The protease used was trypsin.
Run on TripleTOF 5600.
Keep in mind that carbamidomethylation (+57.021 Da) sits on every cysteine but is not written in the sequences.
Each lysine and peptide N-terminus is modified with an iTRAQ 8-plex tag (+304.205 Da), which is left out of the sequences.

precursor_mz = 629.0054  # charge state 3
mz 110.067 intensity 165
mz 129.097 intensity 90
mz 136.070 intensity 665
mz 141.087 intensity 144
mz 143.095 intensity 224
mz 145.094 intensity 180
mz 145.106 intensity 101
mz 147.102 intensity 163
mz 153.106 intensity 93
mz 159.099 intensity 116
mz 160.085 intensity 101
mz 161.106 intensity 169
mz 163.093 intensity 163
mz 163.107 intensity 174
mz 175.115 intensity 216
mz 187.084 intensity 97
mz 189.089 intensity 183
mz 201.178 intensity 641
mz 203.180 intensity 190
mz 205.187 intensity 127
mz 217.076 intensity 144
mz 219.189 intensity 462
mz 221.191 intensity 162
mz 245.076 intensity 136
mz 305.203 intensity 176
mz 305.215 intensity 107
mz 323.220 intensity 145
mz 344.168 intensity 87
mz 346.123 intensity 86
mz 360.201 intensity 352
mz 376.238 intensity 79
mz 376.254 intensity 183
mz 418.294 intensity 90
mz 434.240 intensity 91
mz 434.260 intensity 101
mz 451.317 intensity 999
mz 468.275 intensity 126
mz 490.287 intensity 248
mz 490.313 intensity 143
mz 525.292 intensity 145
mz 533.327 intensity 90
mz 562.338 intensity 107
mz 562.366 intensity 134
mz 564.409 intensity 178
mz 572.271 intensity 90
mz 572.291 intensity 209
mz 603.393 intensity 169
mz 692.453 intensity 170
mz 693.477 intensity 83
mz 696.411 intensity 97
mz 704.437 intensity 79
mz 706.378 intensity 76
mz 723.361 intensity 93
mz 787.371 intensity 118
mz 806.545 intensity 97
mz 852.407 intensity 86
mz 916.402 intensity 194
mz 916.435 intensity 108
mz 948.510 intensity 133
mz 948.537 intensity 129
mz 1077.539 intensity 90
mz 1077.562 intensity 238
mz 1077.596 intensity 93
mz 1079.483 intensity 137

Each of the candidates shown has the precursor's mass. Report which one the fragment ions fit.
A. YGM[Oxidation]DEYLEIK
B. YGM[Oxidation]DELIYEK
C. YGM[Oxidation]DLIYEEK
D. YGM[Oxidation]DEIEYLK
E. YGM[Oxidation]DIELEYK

Option A: YGM[Oxidation]DEYLEIK.

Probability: 0.99
Identified fragments:
305.22 → whole tag
451.32 → y1
468.28 → b1
525.29 → b2
564.41 → y2
723.36 → b4-CH4SO
787.37 → b4
806.55 → y4
852.41 → b5-CH4SO
916.40 → b5
1079.48 → b6